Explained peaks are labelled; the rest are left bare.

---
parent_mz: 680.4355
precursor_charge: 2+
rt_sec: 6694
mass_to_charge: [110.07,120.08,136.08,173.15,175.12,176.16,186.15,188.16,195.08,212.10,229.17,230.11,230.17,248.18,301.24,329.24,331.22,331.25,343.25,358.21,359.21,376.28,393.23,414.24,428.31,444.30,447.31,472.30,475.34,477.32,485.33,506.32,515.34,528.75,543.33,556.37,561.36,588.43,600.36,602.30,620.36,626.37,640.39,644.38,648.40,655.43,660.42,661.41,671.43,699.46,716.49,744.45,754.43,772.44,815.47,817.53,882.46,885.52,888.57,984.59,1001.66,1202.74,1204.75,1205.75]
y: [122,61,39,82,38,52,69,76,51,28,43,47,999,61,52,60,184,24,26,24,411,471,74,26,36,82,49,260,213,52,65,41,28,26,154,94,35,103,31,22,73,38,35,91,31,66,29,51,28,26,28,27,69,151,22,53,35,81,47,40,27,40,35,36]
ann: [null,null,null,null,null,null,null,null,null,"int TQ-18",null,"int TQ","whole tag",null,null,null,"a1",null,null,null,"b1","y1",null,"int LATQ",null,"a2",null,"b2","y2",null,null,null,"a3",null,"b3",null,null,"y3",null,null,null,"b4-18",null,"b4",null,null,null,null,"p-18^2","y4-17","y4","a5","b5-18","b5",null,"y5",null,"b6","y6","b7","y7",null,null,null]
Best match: [+229.1629]-ELATQIVK[+229.1629]
Estimated probability: 99%
Modifications: a TMT 6/10/11-plex tag on the N-terminus and a TMT 6/10/11-plex tag on K8
Elemental formula: C56[13C]8H112N12[15N]2O17
Monoisotopic mass: 1358.8539 Da
Precursor error: +1.9 ppm
Matched intensity: 67%
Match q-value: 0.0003
Species: Emiliania huxleyi
Precursor neutral mass: 1358.856 Da
Stretches of unproven order: none

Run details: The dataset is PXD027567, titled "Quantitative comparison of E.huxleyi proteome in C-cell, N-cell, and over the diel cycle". Sample species: Emiliania huxleyi. The digest was prepared with trypsin. Spectra from Q Exactive HF, fragmentation method HCD.